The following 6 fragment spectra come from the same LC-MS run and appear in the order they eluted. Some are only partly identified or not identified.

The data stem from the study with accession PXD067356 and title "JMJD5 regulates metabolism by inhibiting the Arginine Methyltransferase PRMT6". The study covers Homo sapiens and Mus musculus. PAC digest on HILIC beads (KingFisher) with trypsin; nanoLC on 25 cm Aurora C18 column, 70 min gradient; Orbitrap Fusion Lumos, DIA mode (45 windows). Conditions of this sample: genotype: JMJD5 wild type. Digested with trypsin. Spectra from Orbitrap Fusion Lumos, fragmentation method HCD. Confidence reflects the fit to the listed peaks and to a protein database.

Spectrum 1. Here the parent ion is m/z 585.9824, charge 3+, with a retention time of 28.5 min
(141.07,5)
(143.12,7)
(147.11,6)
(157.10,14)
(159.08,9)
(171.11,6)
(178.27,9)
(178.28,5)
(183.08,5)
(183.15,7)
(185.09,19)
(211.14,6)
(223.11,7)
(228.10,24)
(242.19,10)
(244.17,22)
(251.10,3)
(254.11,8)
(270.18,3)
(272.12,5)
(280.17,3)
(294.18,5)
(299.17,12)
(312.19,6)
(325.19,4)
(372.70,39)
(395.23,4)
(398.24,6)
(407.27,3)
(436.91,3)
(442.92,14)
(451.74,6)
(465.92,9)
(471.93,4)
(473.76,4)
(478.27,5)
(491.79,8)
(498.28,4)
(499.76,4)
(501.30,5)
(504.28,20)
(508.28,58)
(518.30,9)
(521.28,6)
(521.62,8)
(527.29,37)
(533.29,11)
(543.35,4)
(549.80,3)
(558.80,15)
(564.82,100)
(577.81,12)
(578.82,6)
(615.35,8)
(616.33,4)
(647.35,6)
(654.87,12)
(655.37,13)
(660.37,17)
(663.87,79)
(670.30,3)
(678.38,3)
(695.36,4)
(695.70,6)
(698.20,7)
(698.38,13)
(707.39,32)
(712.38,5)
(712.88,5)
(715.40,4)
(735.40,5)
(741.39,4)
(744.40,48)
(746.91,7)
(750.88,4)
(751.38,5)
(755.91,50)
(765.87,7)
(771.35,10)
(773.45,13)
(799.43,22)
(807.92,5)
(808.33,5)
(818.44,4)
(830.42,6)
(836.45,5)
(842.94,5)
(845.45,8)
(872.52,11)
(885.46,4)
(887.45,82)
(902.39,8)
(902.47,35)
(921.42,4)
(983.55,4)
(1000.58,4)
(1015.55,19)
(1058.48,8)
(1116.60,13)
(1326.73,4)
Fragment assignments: y1 at 147.11, y4 at 518.30, y5 at 647.35, y6 at 744.40, y6²⁺ at 372.70, y7 at 845.45, y8 at 902.47, y8²⁺ at 451.74, y9 at 1015.55, y9²⁺ at 508.28, y10 at 1116.60, y10²⁺ at 558.80, y11²⁺ at 615.35, y12 at 1326.73, y12²⁺ at 663.87, y13²⁺ at 707.39, y14²⁺ at 755.91, y14³⁺ at 504.28, y15²⁺ at 799.43, y15³⁺ at 533.29, y16²⁺ at 842.94, b2 at 159.08, y9-NH3²⁺ at 499.76, y10-H2O²⁺ at 549.80, y12-H2O²⁺ at 654.87, y13-H2O²⁺ at 698.38, y14-H2O²⁺ at 746.91, b2-H2O at 141.07, b3-H2O at 228.10, b9-H2O at 836.45, int(IG-CO) at 143.12, int(SP-CO) at 157.10, int(IG) at 171.11, int(PL-CO) at 183.15, int(SP) at 185.09, int(PL) at 211.14, int(SSP-H2O) at 254.11, int(SSP) at 272.12, int(PLT-H2O) at 294.18, int(PLT) at 312.19, int(PSPL) at 395.23, y12-H2O²⁺ M+1 at 655.37
First choice: ASSPSPLTIGTPESQRK - 99%

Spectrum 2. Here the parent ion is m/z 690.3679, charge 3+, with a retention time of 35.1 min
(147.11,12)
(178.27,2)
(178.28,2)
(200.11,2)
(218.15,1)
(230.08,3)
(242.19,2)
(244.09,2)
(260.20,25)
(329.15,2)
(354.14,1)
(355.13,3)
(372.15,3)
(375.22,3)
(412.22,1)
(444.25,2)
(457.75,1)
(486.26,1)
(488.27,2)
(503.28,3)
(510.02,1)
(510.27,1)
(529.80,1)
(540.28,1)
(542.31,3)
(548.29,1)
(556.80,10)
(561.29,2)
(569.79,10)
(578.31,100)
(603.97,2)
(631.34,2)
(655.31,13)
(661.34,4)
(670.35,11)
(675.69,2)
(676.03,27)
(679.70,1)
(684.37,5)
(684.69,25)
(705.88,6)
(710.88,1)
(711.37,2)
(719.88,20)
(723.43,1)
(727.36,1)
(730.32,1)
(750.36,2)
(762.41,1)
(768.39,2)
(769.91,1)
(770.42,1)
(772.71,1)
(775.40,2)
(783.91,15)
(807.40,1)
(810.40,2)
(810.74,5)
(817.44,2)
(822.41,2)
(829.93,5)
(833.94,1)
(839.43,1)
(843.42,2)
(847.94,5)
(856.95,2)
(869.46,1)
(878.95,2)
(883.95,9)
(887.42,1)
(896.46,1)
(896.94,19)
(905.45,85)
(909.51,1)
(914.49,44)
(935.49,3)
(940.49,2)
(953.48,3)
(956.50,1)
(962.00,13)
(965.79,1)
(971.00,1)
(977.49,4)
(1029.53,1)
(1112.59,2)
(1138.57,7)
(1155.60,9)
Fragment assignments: y1 at 147.11, y2 at 260.20, y3 at 375.22, y4 at 503.28, y5 at 631.34, y7 at 817.44, y8 at 914.49, y8²⁺ at 457.75, y9 at 1029.53, y14²⁺ at 822.41, y15²⁺ at 878.95, y16²⁺ at 935.49, b1 at 200.11, b9 at 1155.60, b9²⁺ at 578.31, b11²⁺ at 670.35, b12²⁺ at 719.88, b13²⁺ at 783.91, b14²⁺ at 847.94, b15²⁺ at 905.45, b16²⁺ at 962.00, y2-H2O at 242.19, y4-NH3 at 486.26, b6-NH3 at 723.43, b7-NH3 at 909.51, b9-NH3 at 1138.57, b9-NH3²⁺ at 569.79, b11-H2O²⁺ at 661.34, b12-H2O²⁺ at 710.88, b12-NH3²⁺ at 711.37, b13-NH3²⁺ at 775.40, b14-NH3²⁺ at 839.43, b15-NH3²⁺ at 896.94, b16-NH3²⁺ at 953.48, parent-H2O³⁺ at 684.37, parent-NH3³⁺ at 684.69, int(ND) at 230.08, int(QD) at 244.09, int(QQD) at 372.15, int(PSVQ) at 412.22, int(PSVQQ) at 540.28, int(PSVQQD) at 655.31
First choice: [Carbamyl]-RLIGRTWNDPSVQQDIK - 85%

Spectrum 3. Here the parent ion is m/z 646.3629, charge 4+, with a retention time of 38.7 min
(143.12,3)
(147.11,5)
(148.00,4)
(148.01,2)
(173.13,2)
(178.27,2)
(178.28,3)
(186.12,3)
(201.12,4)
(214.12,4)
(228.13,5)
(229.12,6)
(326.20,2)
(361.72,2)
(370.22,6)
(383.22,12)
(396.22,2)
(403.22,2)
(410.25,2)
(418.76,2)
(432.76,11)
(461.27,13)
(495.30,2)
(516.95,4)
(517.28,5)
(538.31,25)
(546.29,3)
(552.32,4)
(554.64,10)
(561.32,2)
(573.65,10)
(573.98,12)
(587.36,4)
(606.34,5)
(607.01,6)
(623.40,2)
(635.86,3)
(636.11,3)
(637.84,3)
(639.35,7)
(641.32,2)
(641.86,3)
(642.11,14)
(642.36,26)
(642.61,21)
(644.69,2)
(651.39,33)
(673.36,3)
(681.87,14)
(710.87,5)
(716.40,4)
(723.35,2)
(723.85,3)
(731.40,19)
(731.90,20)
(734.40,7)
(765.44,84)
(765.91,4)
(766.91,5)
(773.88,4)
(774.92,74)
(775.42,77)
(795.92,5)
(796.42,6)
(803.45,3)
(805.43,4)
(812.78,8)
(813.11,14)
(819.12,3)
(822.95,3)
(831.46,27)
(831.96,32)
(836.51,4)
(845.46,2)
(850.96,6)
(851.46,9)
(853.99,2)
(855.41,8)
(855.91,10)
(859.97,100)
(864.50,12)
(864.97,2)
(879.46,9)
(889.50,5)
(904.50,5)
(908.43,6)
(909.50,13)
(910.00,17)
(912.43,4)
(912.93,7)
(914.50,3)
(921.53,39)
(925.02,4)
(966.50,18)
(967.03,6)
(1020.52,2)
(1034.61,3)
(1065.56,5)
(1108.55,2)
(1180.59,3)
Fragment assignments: y1 at 147.11, y5 at 606.34, y6 at 734.40, y7 at 805.43, y7²⁺ at 403.22, y10 at 1020.52, y13²⁺ at 681.87, y14²⁺ at 731.40, y15²⁺ at 774.92, y15³⁺ at 516.95, y16²⁺ at 831.46, y16³⁺ at 554.64, y17²⁺ at 859.97, y17³⁺ at 573.65, y18²⁺ at 909.50, y19³⁺ at 644.69, b2 at 214.12, b3 at 370.22, b5 at 538.31, b6 at 651.39, b6²⁺ at 326.20, b7 at 765.44, b7²⁺ at 383.22, b8 at 864.50, b8²⁺ at 432.76, b9 at 921.53, b9²⁺ at 461.27, b10 at 1034.61, b11²⁺ at 561.32, b17²⁺ at 853.99, b18²⁺ at 889.50, b19²⁺ at 925.02, b24³⁺ at 812.78, y13-NH3²⁺ at 673.36, y15-H2O²⁺ at 765.91, y17-H2O²⁺ at 850.96, y17-NH3²⁺ at 851.46, b9-NH3 at 904.50, b11-H2O²⁺ at 552.32, a2 at 186.12, a6 at 623.40, a8 at 836.51, parent-H2O⁴⁺ at 641.86, parent-NH3⁴⁺ at 642.11, int(LS-CO) at 173.13, int(LS) at 201.12, int(IN) at 228.13, int(PAIN) at 396.22, y15³⁺ M+1 at 517.28, y17³⁺ M+1 at 573.98, parent-NH3⁴⁺ M+1 at 642.36, parent-NH3⁴⁺ M+2 at 642.61, y14²⁺ M+1 at 731.90, y15²⁺ M+1 at 775.42, b24³⁺ M+1 at 813.11, y16²⁺ M+1 at 831.96, y18²⁺ M+1 at 910.00
First choice: [Carbamyl]-GIRPAINVGLSVSRVGSAAQTRAMK - 80%

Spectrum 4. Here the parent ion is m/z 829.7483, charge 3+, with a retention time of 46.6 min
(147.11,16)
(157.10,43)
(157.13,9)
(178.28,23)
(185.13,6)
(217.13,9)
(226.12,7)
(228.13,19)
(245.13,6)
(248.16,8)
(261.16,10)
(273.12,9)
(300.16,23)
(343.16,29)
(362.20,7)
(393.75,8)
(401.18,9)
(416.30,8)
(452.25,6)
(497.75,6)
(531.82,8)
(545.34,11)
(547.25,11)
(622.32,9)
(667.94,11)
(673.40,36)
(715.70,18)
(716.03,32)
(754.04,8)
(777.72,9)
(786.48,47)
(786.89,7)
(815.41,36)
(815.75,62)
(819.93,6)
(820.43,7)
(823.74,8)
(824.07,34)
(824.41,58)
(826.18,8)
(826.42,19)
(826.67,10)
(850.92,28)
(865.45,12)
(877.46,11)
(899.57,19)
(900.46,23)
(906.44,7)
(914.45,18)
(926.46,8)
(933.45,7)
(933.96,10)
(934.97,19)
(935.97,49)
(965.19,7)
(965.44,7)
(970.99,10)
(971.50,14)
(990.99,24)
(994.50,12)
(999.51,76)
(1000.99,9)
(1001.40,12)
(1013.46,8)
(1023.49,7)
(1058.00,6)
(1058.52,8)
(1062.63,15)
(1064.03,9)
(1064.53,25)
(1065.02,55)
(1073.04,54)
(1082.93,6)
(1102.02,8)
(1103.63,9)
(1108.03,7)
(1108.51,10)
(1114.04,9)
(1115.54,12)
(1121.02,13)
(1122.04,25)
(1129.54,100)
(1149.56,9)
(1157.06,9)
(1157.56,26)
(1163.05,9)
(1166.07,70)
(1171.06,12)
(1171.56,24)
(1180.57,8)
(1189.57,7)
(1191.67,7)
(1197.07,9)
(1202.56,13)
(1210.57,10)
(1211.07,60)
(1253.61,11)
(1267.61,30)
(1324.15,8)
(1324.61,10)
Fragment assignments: y1 at 147.11, y2 at 261.16, y3 at 362.20, y5 at 622.32, y7 at 865.45, y8 at 994.50, y8²⁺ at 497.75, y10 at 1210.57, y11 at 1324.61, y15²⁺ at 914.45, y16²⁺ at 970.99, y17²⁺ at 999.51, y18²⁺ at 1073.04, y18³⁺ at 715.70, y19³⁺ at 754.04, y20²⁺ at 1166.07, y20³⁺ at 777.72, b1 at 157.10, b2 at 228.13, b3 at 343.16, b5 at 547.25, b16²⁺ at 933.45, b19²⁺ at 1114.04, b20²⁺ at 1171.06, y17-NH3²⁺ at 990.99, y18-H2O²⁺ at 1064.03, y18-NH3²⁺ at 1064.53, y19-NH3²⁺ at 1122.04, y20-H2O²⁺ at 1157.06, y20-NH3²⁺ at 1157.56, parent-H2O³⁺ at 823.74, parent-NH3³⁺ at 824.07, y18³⁺ M+1 at 716.03, parent-NH3³⁺ M+1 at 824.41, b16²⁺ M+1 at 933.96, y16²⁺ M+1 at 971.50, b20²⁺ M+1 at 1171.56
First choice: [Carbamyl]-LADFGLARLYNSEESRPYTNK - 90%

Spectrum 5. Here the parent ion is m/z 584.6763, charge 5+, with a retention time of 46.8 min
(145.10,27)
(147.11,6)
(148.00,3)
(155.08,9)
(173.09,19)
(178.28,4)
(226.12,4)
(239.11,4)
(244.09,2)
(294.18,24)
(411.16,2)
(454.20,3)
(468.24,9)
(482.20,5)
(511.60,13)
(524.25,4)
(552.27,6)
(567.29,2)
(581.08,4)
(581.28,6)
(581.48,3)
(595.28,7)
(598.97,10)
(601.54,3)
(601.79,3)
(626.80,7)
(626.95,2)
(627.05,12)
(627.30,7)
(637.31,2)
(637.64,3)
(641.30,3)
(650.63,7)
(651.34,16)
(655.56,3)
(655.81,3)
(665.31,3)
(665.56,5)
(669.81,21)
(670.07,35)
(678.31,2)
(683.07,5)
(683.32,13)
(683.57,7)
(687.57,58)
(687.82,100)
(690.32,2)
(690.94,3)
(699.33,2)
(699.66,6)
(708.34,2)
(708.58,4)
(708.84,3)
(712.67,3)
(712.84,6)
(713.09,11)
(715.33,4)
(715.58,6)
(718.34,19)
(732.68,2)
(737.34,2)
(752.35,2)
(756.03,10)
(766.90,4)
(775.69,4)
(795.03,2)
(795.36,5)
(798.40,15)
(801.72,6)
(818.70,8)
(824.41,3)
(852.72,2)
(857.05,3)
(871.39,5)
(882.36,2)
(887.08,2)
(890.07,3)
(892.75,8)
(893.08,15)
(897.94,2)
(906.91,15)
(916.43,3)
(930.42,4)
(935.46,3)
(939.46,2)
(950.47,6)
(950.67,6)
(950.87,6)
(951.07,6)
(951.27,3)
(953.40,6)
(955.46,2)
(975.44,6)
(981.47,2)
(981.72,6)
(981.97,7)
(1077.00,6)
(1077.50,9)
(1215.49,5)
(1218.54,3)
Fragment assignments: y1 at 147.11, y2 at 294.18, y4 at 552.27, y5 at 651.34, y6 at 798.40, y7 at 935.46, y7²⁺ at 468.24, y12²⁺ at 766.90, y12³⁺ at 511.60, y13²⁺ at 824.41, y14²⁺ at 897.94, y14³⁺ at 598.97, y15²⁺ at 955.46, y15³⁺ at 637.31, y17³⁺ at 699.33, y18²⁺ at 1077.00, y18³⁺ at 718.34, y19³⁺ at 756.03, y20³⁺ at 801.72, y23³⁺ at 892.75, y24³⁺ at 916.43, b2 at 173.09, b2-H2O at 155.08, b3-H2O at 226.12, a2 at 145.10, parent-H2O⁵⁺ at 581.08, parent-NH3⁵⁺ at 581.28, int(AGD) at 244.09, int(GDTH) at 411.16, parent-NH3⁵⁺ M+1 at 581.48, y15³⁺ M+1 at 637.64, y23³⁺ M+1 at 893.08, y18²⁺ M+1 at 1077.50
First choice: ATAGDTHLGGEDFDNRLVN[Deamidated]HFVEEFK - 50% or ATAGDTHLGGEDFDN[Deamidated]RLVNHFVEEFK - 45%

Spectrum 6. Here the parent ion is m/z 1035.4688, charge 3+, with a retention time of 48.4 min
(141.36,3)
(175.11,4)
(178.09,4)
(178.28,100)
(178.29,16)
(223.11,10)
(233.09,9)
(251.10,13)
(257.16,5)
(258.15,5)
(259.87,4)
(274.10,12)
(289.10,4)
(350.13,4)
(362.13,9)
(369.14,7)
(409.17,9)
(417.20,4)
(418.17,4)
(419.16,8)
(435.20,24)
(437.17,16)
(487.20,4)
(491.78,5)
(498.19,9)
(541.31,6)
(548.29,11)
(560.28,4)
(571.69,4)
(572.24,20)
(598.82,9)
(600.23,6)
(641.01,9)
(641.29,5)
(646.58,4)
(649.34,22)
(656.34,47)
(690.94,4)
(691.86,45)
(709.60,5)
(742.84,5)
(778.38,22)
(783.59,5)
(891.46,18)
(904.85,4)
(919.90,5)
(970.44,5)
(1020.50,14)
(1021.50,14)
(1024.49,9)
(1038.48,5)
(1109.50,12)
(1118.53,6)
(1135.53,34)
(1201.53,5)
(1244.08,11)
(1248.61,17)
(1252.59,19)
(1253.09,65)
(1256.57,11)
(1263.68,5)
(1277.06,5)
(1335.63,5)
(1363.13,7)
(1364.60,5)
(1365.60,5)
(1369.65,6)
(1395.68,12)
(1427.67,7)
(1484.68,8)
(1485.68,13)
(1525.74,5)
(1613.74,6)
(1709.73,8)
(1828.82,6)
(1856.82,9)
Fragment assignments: y3 at 435.20, y4 at 548.29, y5 at 649.34, y6 at 778.38, y7 at 891.46, y8 at 1020.50, y9 at 1135.53, y10 at 1248.61, y11 at 1395.68, y21²⁺ at 1252.59, b2 at 251.10, b4 at 437.17, b5 at 600.23, b9 at 1038.48, b10 at 1201.53, b11 at 1364.60, y2-H2O at 257.16, y2-NH3 at 258.15, y3-NH3 at 418.17, y21-NH3²⁺ at 1244.08, b2-H2O at 233.09, b3-H2O at 362.13, b4-H2O at 419.16, a2 at 223.11, a4 at 409.17, a5 at 572.24, int(SEG) at 274.10, int(EGY) at 350.13, int(DELE) at 487.20, y8 M+1 at 1021.50, y21²⁺ M+1 at 1253.09, b11 M+1 at 1365.60
First choice: YSEGYPGQRYYGGTEFIDELETLC[Carbamidomethyl]QK selected as M+1 - 35% or YSEGYPGQ[Deamidated]RYYGGTEFIDELETLC[Carbamidomethyl]QK - 15%